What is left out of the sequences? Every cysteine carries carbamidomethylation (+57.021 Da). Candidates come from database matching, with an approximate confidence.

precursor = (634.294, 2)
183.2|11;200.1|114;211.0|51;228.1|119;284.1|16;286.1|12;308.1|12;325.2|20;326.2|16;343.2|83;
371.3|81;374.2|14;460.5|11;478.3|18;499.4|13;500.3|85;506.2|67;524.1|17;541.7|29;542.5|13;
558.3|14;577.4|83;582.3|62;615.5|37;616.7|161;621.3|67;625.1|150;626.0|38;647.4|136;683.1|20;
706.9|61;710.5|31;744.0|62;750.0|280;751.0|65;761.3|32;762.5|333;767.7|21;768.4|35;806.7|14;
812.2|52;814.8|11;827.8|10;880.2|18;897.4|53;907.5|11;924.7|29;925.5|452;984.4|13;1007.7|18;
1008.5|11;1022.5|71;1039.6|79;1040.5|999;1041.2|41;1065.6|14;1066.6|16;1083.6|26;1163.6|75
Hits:
1. NLDYDFESVR(+10) - secure, 99%
Formula: C49[13C]6H80N10[15N]4O20
Explained intensity: 66%
From protein: 5-methyltetrahydropteroyltriglutamate--homocysteine methyltransferase (metE, A6QE38)
Residues: 383-392
Order not shown by the fragments: none
Interpreted peaks: 1040.5 (y8), 925.5 (y7), 762.5 (y6), 625.1 (precursor-H2O^2), 647.4 (y5), 228.1 (b2), 200.1 (a2), 500.3 (y4), 343.2 (b3), 577.4 (y9^2), 371.3 (y3), 1022.5 (y8-H2O), 506.2 (b4), 621.3 (b5), 897.4 (b7), 768.4 (b6), 1083.6 (b9), 984.4 (b8)

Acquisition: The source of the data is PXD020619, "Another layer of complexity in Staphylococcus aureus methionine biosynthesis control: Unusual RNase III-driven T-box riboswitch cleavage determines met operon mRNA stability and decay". The sample comes from Staphylococcus aureus subsp. aureus str. Newman. Recorded for this sample: strain: Newman; material: cells; medium: chemically defined medium without methionine; treatment: methionine addition after methionine deprivation; dose: 10 mM methionine. The proteins had been digested by trypsin. The fragment scans are low resolution (about ±0.5 m/z).